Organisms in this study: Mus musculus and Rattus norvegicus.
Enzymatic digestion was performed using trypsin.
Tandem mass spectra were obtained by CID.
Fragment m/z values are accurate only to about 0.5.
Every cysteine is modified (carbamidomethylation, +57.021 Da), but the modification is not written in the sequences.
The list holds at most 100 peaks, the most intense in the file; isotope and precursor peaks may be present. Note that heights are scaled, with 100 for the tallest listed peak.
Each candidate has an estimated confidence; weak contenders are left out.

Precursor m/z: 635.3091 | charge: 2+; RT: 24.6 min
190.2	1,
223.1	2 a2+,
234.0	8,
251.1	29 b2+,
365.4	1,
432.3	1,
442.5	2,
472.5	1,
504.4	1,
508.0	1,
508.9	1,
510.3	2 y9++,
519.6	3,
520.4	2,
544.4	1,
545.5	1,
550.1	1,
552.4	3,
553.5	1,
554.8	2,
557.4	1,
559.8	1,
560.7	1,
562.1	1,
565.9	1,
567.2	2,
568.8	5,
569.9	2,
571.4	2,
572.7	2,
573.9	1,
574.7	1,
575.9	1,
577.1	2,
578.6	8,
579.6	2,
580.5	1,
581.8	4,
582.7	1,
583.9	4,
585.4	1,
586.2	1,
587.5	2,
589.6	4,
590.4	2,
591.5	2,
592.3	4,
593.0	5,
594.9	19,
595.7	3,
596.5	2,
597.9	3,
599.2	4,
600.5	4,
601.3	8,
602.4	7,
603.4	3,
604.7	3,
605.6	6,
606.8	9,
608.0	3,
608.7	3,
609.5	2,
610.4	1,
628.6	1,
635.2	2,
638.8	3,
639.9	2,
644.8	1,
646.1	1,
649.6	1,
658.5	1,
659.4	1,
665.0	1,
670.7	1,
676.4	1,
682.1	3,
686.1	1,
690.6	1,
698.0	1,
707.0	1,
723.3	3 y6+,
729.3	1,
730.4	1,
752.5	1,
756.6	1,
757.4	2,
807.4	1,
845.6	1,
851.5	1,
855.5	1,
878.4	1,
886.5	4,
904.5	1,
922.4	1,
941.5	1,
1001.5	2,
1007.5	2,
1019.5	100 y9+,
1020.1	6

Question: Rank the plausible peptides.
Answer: LHPAKPYAEED (near certain, 99%)